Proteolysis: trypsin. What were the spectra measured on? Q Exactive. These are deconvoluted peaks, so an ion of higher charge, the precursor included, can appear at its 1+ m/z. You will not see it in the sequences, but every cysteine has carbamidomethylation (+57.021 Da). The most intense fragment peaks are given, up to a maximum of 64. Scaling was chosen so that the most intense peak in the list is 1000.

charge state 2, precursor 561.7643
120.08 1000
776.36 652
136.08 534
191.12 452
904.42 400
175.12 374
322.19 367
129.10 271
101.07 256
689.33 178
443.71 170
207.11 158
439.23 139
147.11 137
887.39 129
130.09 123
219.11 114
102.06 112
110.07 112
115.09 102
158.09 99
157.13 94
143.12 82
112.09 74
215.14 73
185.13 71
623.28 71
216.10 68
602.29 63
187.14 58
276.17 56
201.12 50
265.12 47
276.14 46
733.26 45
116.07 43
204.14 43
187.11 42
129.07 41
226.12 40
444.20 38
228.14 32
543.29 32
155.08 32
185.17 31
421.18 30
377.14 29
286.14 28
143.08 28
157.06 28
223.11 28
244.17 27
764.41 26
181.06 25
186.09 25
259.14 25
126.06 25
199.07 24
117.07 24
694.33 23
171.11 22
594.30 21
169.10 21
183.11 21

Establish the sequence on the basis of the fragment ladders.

The uncharged mass of the precursor at m/z 561.7643 (2+) is 1121.514 Da.

y ions: C-terminus first, starting mass water plus a proton (19.018):
y1 175.12: +156.10 = R
y2 276.17: +101.05 = T
y3 439.23: +163.06 = Y
y4 602.29: +163.06 = Y
y5 689.33: +87.04 = S
y6 776.36: +87.03 = S
y7 904.42: +128.06 = Q
Delta (MH+ - last y): 218.10 = maybe A + F; order not shown

Partial sequence: [gap 218.10]QSSYYTR.

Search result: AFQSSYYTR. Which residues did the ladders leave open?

218.10: AF, 218.106 by calculation
The whole peptide comes to 1121.514 Da, against 1121.514 measured.

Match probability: 99%
What each peak is: imm. Q = 101.07, imm. R-NH3 = 112.09, imm. F = 120.08, imm. Y = 136.08, y(1)-NH3 = 158.09, y(1) = 175.12, a(2) = 191.12, internal-QS = 216.10, b(2) = 219.11, y(2)-NH3 = 259.14, internal-YT = 265.12, internal-FQ = 276.14, y(2) = 276.17, y(3) = 439.23, y(7)-H2O(2+) = 443.71, y(7)-NH3(2+) = 444.20, y(4) = 602.29, y(5) = 689.33, y(6) = 776.36, y(7)-NH3 = 887.39, y(7) = 904.42